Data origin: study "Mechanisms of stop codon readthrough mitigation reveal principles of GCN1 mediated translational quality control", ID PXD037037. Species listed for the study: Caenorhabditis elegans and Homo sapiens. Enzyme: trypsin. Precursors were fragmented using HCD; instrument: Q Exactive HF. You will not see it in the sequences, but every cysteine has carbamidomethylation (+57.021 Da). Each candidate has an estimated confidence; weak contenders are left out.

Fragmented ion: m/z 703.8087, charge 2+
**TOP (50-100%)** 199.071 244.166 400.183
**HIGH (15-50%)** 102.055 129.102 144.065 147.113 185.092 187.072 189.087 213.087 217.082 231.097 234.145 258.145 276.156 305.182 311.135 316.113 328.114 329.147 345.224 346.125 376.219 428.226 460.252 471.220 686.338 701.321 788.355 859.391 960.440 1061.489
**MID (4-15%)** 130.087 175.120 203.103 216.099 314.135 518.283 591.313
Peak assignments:
y1 +K 147.11
y2 +S 234.15
y4 +GH 428.23
y7 +GTD 701.32
y8 +S 788.36
y9 +A 859.39
y10 +T 960.44
y11 +T 1061.49
b2 +DT 217.08
b3 +E 346.13
y1-18 129.10
y1-17 130.09
b2-18 199.07
b3-18 328.11
a2 189.09
internal ASG 216.10
E immonium 102.06
What it could be: {"DTETTASGTDGHSK": "99%"}
PTMs: none | Molecular formula: C54H87N17O27 | Error: +5.1 ppm | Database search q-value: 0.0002 | Protein match: Transcription initiation factor TFIID subunit 9 (taf-9, O45784) | Taxon: Caenorhabditis elegans | Neutral mass: 1405.603 Da